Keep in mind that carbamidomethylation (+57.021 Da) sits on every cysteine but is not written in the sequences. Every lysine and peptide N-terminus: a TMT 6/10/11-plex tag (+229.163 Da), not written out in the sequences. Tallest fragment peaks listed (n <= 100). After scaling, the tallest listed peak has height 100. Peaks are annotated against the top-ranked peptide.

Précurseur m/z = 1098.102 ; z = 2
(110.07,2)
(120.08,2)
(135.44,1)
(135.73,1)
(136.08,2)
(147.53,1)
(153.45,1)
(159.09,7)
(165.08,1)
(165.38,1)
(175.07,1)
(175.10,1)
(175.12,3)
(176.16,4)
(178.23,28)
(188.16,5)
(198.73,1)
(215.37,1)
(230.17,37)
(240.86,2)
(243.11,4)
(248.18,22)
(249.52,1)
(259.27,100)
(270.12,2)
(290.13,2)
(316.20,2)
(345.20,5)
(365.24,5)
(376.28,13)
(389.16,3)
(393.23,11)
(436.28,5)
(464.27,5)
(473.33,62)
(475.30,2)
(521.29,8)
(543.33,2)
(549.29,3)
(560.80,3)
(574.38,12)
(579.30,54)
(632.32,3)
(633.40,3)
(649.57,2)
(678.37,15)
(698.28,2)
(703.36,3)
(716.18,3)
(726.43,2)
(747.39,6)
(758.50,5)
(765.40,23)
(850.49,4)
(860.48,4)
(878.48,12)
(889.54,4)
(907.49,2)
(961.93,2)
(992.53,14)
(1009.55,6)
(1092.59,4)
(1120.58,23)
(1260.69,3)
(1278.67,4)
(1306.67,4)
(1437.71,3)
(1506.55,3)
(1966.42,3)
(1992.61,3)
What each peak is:
136.08,imm Y
159.09,imm W
230.17,cleaved tag
243.11,internal NQ
365.24,a1
376.28,y1
389.16,internal WMA
393.23,b1
436.28,a2
464.27,b2
473.33,y2
574.38,y3
579.30,b3
678.37,b4
747.39,b5-H2O
758.50,y5
765.40,b5
850.49,a6
878.48,b6
889.54,y6
992.53,b7
1092.59,a8
1120.58,b8
1278.67,a9
1306.67,b9
1437.71,b10
Assignment: YADVSLNQWMALTPK [firm, 99%]
Modifications: only the fixed ones; Bond coverage: 13 of 14; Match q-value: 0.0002; Taxon: Bacillus subtilis; Order taken from the database: A11-L12

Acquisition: Species of origin: Bacillus subtilis PY79. Spores lysed in 8 M urea, reduced with TCEP, alkylated with chloroacetamide, digested with LysC and trypsin, C18 desalted, TMT10plex labelled, high-pH reversed-phase fractionated into 8 fractions; nano-UPLC C18 with Orbitrap Fusion Lumos HCD data-dependent acquisition. Experimental condition: strain: PY79; material: mature spores; extract: high pH reversed-phase peptide fraction; fraction: 7. The sample was digested using trypsin.